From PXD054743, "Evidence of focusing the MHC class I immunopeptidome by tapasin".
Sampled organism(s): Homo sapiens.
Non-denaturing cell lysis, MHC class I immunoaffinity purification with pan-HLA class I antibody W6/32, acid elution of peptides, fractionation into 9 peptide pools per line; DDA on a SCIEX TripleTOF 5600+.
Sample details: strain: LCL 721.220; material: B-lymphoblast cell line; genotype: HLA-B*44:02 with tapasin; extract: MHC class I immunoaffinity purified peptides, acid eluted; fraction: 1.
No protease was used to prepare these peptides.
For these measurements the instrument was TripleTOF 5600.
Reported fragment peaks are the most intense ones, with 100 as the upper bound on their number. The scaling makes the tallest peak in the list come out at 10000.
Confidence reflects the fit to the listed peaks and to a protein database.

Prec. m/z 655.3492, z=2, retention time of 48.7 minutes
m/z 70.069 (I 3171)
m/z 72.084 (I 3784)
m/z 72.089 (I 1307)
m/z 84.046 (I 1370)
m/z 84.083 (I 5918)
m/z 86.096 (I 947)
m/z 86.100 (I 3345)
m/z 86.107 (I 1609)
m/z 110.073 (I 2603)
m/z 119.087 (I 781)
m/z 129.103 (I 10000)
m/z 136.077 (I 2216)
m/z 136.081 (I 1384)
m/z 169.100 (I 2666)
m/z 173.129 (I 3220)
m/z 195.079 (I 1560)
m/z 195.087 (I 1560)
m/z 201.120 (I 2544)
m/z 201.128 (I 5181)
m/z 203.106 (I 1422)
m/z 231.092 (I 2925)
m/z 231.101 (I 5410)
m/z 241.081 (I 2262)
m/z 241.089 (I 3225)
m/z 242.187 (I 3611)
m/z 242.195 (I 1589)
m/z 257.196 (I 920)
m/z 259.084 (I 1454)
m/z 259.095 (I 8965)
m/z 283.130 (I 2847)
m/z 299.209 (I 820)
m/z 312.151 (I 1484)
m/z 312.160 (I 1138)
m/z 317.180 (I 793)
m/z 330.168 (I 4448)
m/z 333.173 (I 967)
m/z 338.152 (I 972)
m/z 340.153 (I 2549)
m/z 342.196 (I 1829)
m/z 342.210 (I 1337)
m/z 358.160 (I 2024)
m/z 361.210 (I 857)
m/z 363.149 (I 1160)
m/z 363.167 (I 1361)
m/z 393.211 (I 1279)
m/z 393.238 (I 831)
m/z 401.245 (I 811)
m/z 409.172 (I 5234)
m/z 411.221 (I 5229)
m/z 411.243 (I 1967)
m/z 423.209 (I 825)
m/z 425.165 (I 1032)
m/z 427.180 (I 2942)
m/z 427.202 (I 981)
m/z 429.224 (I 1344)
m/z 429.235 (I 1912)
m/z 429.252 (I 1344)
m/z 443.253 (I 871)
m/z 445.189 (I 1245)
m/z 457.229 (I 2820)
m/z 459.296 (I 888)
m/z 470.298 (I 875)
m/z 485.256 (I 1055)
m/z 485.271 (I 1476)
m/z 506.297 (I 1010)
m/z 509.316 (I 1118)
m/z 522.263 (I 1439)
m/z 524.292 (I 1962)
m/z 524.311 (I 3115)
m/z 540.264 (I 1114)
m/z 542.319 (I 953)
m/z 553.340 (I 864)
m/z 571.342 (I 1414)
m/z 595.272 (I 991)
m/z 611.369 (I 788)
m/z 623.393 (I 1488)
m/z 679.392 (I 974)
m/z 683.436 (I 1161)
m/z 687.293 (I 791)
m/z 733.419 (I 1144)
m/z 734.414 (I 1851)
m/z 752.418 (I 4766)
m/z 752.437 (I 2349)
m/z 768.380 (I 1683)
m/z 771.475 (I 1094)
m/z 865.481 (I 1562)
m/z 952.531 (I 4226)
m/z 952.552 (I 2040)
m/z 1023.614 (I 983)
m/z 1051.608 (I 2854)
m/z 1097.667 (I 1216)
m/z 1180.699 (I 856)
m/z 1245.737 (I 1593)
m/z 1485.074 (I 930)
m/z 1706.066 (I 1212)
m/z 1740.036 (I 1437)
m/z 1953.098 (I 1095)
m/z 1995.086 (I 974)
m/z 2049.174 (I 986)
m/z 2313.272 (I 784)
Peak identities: imm. L/I at 86.096, imm. Y at 136.077, a2 at 231.101, b2-H2O at 241.081, b2 at 259.095, y2 at 283.130, a3 at 330.168, b3-H2O at 340.153, b3 at 358.160, y3-H2O at 393.211, y3 at 411.221, b4-H2O at 427.180, int. EVSI at 429.235, b4 at 445.189, int. EVLK at 470.298, y4-H2O at 506.297, y4 at 524.311, b5-H2O at 540.264, y6-H2O at 734.414, y6 at 752.418, b7-H2O at 768.380, y8 at 952.531, y9 at 1051.608
Proposed sequence: EEVSIEVLKTY
Match probability: 99%
Mods: none; Chemical formula: C59H96N12O21; Monoisotopic mass: 1308.6813 Da; Matched intensity: 33%; Bond coverage: 7 of 10; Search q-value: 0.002; Species: Homo sapiens; Observed mass: 1308.684 Da; Residues the ladder does not order: E6-V7, T10-Y11